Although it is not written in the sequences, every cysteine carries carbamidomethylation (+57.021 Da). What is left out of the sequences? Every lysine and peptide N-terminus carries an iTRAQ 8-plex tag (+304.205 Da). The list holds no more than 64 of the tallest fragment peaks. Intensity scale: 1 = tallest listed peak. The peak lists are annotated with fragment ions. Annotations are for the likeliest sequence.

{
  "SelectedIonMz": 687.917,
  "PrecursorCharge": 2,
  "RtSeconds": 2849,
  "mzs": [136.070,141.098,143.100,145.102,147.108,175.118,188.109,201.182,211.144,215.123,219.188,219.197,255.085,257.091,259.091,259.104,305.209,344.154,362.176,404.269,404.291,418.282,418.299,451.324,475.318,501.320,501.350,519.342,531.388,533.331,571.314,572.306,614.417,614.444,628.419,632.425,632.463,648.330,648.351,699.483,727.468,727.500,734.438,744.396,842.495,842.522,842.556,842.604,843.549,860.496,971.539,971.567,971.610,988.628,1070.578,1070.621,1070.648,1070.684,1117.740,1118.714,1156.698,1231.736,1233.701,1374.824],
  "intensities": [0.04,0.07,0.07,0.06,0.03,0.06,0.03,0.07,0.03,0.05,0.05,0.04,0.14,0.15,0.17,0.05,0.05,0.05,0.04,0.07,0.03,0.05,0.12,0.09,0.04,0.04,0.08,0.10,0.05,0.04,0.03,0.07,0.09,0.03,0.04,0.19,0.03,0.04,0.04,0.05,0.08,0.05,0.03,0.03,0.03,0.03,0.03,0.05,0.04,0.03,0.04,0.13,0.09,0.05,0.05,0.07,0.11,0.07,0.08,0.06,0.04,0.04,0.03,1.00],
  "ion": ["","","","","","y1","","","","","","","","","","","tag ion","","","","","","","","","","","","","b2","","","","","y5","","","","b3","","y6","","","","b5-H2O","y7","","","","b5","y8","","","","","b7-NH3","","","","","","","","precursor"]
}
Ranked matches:
#1 VEDVLQVLR (90%)
Modified residues: only the fixed ones
Matched intensity: 31%
Bonds covered: 6 of 8
From protein: Phosphoribosyl-AMP cyclohydrolase domain-containing protein (Ahy_B06g084447, A0A444YRX3)
Species: Arachis hypogaea
Neutral mass: 1373.819 Da
Order not fixed by the main ion series: Q6-L8

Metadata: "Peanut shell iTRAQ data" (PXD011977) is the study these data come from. Organism of origin: Arachis hypogaea. The sample: run type: fraction series; material: shell; extract: high-pH reversed-phase peptide fraction; itraq channels: mixed treatment conditions. Proteolysis: trypsin. Data were collected on TripleTOF 5600.